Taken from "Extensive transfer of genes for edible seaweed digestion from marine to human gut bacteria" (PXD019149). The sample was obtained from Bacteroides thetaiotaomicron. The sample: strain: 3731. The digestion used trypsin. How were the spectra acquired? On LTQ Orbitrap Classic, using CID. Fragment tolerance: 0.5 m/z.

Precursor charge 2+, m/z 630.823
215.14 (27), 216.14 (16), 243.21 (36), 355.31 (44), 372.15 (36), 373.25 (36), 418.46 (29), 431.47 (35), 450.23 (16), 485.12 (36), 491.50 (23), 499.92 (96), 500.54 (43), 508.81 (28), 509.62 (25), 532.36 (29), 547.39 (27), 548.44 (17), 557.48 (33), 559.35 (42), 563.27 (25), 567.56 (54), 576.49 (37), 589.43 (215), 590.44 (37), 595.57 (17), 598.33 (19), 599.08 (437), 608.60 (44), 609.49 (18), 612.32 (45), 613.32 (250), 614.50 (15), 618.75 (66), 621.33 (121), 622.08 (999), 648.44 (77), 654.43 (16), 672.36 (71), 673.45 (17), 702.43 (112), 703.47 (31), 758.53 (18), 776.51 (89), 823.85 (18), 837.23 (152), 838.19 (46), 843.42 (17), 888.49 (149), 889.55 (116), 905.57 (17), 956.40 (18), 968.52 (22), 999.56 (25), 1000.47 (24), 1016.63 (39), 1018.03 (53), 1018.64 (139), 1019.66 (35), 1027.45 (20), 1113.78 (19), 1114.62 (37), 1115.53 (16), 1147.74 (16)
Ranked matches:
1. M[+15.9949]PQWLGTGVQK, almost certain
Calculated mass: 1259.6332 Da; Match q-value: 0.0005
Assigned peaks: 355.31 (b3-H2O); 373.25 (b3); 431.47 (y4); 499.92 (y9-H2O++); 508.81 (y9++); 532.36 (y5); 557.48 (y10++); 559.35 (b4); 589.43 (y6); 590.44 (y6 isotope); 622.08 (p-H2O++); 672.36 (b5); 673.45 (b5 isotope); 702.43 (y7); 703.47 (y7 isotope); 888.49 (y8); 968.52 (b9-H2O); 999.56 (y9-NH3); 1016.63 (y9); 1114.62 (b10); 1115.53 (b10 isotope)